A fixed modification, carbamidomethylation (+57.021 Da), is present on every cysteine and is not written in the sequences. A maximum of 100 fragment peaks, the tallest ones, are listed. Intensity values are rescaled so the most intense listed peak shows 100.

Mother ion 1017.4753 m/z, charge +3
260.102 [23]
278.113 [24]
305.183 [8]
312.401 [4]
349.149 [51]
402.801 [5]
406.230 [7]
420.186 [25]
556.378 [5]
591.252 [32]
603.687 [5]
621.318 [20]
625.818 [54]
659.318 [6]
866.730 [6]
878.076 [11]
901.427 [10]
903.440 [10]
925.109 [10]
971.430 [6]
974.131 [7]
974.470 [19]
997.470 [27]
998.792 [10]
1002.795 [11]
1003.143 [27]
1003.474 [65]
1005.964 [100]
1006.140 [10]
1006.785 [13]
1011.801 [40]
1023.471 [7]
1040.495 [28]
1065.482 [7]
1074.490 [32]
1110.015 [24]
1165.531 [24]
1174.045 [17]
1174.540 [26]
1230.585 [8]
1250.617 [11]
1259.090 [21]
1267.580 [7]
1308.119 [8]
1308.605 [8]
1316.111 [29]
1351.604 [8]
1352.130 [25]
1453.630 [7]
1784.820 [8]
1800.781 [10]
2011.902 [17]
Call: [Carbamyl]-SFAANGIQAHPESSTGSDARTTAESQTTGK, probable
Formula: C123H196N40O51 | Calculated monoisotopic mass: 3049.3973 Da | Precursor error: +2.2 ppm | Protein's organism: Homo sapiens | Precursor neutral mass: 3049.404 Da | Residues the ladder does not order: N5-G6, P11-E12, S13-D18, A19-E24, S25-Q26, T28-K30
Marked peaks: 260.102 is b2-18; 278.113 is b2; 305.183 is y3; 349.149 is b3; 406.230 is y4; 420.186 is b4; 591.252 is b6; 621.318 is y6; 625.818 is y12^2; 901.427 is y27^3; 903.440 is b9; 925.109 is y28^3; 974.131 is y29^3; 974.470 is y29^3 isotope; 997.470 is y20-17^2; 1005.964 is y20^2; 1011.801 is parent-17^3; 1023.471 is b10-17; 1040.495 is b10; 1065.482 is y21-18^2; 1074.490 is y21^2; 1110.015 is y22^2; 1165.531 is y23-17^2; 1174.045 is y23^2; 1174.540 is y23^2 isotope; 1230.585 is y24^2; 1250.617 is y12; 1316.111 is y26^2; 1784.820 is y18; 1800.781 is b18

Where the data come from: In terms of species, the sample is from Homo sapiens. Recorded for this sample: strain: U2OS; treatment: hydroxyurea; time: 24 h; extract: His10-SUMO-2 conjugate purification (denaturing). The digesting enzyme was trypsin. How were the ions fragmented? By HCD.